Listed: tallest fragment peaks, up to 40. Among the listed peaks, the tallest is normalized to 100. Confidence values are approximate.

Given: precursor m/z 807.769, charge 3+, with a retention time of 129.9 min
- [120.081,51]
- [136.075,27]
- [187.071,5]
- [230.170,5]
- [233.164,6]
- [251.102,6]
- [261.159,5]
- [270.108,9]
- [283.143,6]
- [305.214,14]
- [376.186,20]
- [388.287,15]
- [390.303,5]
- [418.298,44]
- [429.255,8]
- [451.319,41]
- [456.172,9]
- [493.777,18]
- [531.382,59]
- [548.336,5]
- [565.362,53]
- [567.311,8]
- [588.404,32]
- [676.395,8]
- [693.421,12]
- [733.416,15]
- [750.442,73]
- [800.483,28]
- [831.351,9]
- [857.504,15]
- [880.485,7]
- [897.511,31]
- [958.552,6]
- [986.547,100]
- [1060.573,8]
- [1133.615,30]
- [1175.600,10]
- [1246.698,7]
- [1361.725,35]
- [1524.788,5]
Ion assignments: {"y1": 451.319, "y2": 565.362, "y3": 693.421, "y4": 750.442, "y5": 897.511, "y6": 1060.573, "y7": 1175.600, "b1": 418.298, "b2": 531.382, "b3": 588.404, "b5": 800.483, "b6": 857.504, "b7": 986.547, "b8": 1133.615, "b9": 1246.698, "b10": 1361.725, "b11": 1524.788, "y2-NH3": 548.336, "y3-NH3": 676.395, "y4-NH3": 733.416, "y5-NH3": 880.485, "a1": 390.303, "a7": 958.552, "int(GE)": 187.071, "int(FL-CO)": 233.164, "int(FL)": 261.159, "int(GPD)": 270.108, "int(FLD)": 376.186, "imm F": 120.081, "imm Y": 136.075, "whole tag": 305.214}
Matches: {"(+304.21)-LIGPDGEFLDYFGQNK(+304.21)": "99%"}
Mods: a TMTpro tag on the N-terminus and a TMTpro tag on K16 | Calculated mass: 2420.2873 Da | Cleavages seen: 14 of 15 | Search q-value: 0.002 | Source protein: Protein SCO1 homolog, mitochondrial (SCO1, O75880) | Protein's organism: Homo sapiens | Termini: one end was not made by the enzyme | Order taken from the database: P4-D5

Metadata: Organism: Homo sapiens. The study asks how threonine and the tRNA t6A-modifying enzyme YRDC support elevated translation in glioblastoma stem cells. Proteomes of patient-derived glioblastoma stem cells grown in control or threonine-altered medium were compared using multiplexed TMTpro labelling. The sample: strain: GSC456; material: glioblastoma stem cells; health: glioblastoma; fraction: 04. The sample was digested using trypsin. Instrument used: Orbitrap Fusion Lumos. Fragmentation used: HCD.